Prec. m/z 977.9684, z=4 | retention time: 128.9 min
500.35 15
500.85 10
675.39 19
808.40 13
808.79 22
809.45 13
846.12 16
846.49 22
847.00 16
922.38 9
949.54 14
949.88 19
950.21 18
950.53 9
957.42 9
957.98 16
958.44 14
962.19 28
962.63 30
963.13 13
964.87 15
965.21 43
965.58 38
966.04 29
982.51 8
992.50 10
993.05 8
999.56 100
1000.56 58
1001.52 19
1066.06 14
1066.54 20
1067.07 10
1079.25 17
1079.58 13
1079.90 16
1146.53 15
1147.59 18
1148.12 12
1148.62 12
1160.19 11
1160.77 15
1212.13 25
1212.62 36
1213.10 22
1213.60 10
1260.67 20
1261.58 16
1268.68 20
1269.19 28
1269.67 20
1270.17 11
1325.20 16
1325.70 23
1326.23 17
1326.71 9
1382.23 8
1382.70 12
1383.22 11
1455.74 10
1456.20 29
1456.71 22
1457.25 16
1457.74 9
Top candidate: [+304.2054]-ADNNFNK[+304.2054]EQQN[+0.9840]AFYEILNM[+15.9949]PNLNEEQR - 20%; else [+304.2054]-ADNN[+0.9840]FNK[+304.2054]EQQNAFYEILNM[+15.9949]PNLNEEQR - 15%; else [+304.2054]-ADN[+0.9840]NFNK[+304.2054]EQQNAFYEILNM[+15.9949]PNLNEEQR - 15%; else [+304.2054]-ADNNFN[+0.9840]K[+304.2054]EQQNAFYEILNM[+15.9949]PNLNEEQR - 15%; else another sequence or form - 35%
Precursor neutral mass: 3907.844 Da
Peak labels, assuming the first: 500.35 y8²⁺; 675.39 y5; 808.79 y13²⁺; 962.63 b6-H2O; 982.51 y8-NH3; 999.56 y8; 1000.56 y8 13C; 1066.06 b13²⁺; 1146.53 y9; 1147.59 b14²⁺; 1212.13 b15²⁺; 1260.67 y10; 1261.58 y10 13C; 1268.68 b16²⁺; 1325.20 b17²⁺; 1382.23 b18²⁺; 1455.74 b19²⁺

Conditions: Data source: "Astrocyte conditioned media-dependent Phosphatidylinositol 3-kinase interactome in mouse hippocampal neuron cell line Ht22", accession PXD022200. Sample organism: Mus musculus. Light formalin crosslinking, p85 PI3K immunoprecipitation, urea denaturation, TCEP/4-vinylpyridine, trypsin digest, iTRAQ 8plex, pooled; C18 pH 2 cleanup plus high-pH RP fractions; 260-min nano-LC C18, Orbitrap Fusion SPS-MS3 reporter quantification. Sample conditions: strain: Ht22; material: cells; extract: PI3K p85 immunoprecipitate; mixed channels: astrocyte conditioned media x3, cell-free media x3, blocking-peptide negative control. Digestion protease: trypsin. Instrument: Orbitrap Fusion; fragmentation: CID. Expect fragment mass errors of up to 0.5 m/z.